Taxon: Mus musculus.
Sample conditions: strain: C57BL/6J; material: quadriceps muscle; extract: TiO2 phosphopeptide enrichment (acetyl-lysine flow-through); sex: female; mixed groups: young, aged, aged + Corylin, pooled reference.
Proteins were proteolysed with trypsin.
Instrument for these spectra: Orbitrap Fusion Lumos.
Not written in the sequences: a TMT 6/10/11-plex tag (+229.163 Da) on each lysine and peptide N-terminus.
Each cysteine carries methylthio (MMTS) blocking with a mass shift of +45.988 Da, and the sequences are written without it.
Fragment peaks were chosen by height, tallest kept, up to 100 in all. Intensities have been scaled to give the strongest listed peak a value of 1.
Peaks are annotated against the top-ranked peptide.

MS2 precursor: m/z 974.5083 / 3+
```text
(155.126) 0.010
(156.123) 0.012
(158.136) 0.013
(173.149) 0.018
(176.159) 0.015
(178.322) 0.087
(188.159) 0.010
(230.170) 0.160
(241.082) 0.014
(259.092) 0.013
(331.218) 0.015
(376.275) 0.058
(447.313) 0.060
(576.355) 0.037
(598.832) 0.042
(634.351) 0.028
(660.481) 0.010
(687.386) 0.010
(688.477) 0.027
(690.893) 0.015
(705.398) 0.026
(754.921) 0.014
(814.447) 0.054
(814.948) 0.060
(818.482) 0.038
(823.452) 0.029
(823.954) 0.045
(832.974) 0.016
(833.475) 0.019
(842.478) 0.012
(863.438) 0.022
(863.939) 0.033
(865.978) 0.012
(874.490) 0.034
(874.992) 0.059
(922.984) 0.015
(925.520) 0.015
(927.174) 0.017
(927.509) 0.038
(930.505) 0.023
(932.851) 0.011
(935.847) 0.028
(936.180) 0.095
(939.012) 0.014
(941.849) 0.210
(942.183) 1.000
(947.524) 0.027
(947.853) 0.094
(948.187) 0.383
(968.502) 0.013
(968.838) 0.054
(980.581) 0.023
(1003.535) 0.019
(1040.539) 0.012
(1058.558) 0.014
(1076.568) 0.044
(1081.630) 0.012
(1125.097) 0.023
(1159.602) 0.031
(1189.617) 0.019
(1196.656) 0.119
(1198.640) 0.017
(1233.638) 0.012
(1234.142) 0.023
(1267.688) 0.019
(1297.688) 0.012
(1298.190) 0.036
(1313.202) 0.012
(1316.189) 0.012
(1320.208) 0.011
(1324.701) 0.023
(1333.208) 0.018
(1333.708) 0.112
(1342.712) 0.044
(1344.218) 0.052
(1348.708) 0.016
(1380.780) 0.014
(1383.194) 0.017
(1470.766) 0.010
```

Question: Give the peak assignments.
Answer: y1 +K (376.275), y2 +A (447.313), y3 +E (576.355), y4 +E (705.398), y5 +L (818.482), y6 +E (947.524), y7 +E (1076.568), y12^2 (863.438), b1 +T (331.218), b2 +K (688.477), b4 +YE (980.581), b5 +T (1081.630), b6 +D (1196.656), b6^2 (598.832), b7 +A (1267.688), b7^2 (634.351), b8 +I (1380.780), b8^2 (690.893), b9^2 +Q (754.921), b10^2 +R (832.974), y4-H2O (687.386), y6-NH3 (930.505), y7-H2O (1058.558), y8-H3PO4 (1159.602), y12-H3PO4^2 (814.447), b11-H3PO4^2 (874.490), b12-H3PO4^2 (939.012), b13-H3PO4^2 (1003.535), a2 (660.481), parent-H3PO4^3 (941.849), parent-H2O^3 (968.502), parent-NH3^3 (968.838), cleaved tag (230.170), y12-H3PO4^2 iso1 (814.948), b10^2 iso1 (833.475), y12^2 iso1 (863.939), b11-H3PO4^2 iso1 (874.992)

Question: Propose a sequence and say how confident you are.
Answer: TKYETDAIQRT(+79.97)EELEEAK (prob. 99%)